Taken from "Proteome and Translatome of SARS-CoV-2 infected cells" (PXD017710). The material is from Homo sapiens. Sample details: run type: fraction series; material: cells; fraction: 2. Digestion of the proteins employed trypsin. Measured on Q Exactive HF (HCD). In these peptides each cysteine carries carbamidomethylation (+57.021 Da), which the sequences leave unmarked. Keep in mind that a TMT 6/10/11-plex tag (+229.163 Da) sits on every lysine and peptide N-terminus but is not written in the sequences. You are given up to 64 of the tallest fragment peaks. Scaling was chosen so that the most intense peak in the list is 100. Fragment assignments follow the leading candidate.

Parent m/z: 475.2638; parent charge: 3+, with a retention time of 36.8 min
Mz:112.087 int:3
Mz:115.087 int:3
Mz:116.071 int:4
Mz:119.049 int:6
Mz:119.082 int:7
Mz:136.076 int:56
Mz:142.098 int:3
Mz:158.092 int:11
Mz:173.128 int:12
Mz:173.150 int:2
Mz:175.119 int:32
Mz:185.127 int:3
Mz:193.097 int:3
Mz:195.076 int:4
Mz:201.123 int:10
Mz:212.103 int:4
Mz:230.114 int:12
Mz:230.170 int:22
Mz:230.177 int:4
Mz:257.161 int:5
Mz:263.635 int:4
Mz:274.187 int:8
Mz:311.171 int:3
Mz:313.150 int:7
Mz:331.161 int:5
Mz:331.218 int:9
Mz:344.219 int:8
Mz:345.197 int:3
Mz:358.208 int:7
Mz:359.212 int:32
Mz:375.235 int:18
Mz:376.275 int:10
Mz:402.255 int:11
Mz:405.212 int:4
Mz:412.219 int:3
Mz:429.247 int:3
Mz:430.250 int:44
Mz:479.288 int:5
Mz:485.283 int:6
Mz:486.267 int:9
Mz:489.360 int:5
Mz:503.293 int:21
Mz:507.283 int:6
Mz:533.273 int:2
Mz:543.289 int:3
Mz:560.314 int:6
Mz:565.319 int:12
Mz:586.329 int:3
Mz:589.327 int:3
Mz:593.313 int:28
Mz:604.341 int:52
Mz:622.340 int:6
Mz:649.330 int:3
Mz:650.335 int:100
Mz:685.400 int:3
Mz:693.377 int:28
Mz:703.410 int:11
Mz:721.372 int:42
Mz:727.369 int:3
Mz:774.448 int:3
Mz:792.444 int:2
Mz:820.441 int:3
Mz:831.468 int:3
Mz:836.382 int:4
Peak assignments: 175.119: y1 +R | 274.187: y2 +V | 375.235: y3 +T | 503.293: y4 +Q | 604.341: y5 +T | 703.410: y6 +V | 774.448: y7 +A | 831.468: y8 +G | 359.212: b1 +E | 430.250: b2 +A | 593.313: b3 +Y | 650.335: b4 +G | 721.372: b5 +A | 820.441: b6 +V | 158.092: y1-NH3 | 257.161: y2-NH3 | 358.208: y3-NH3 | 485.283: y4-H2O | 486.267: y4-NH3 | 586.329: y5-H2O | 685.400: y6-H2O | 331.218: a1 | 402.255: a2 | 565.319: a3 | 622.340: a4 | 693.377: a5 | 792.444: a6 | 173.128: internal VT-CO | 201.123: internal VT | 212.103: internal TQ-H2O | 230.114: internal TQ | 313.150: internal TQT-H2O | 331.161: internal TQT | 112.087: Imm-R-NH3 | 136.076: Imm-Y | 230.170: whole tag
Ranked matches:
1. EAYGAVTQTVR - 0.99
Modified residues: only the fixed ones
Molecular formula: C59[13C]4H103N16[15N]O20
Calculated monoisotopic mass: 1422.7670 Da
Mass error: +1.8 ppm
Organism: Homo sapiens
Measured neutral mass: 1422.770 Da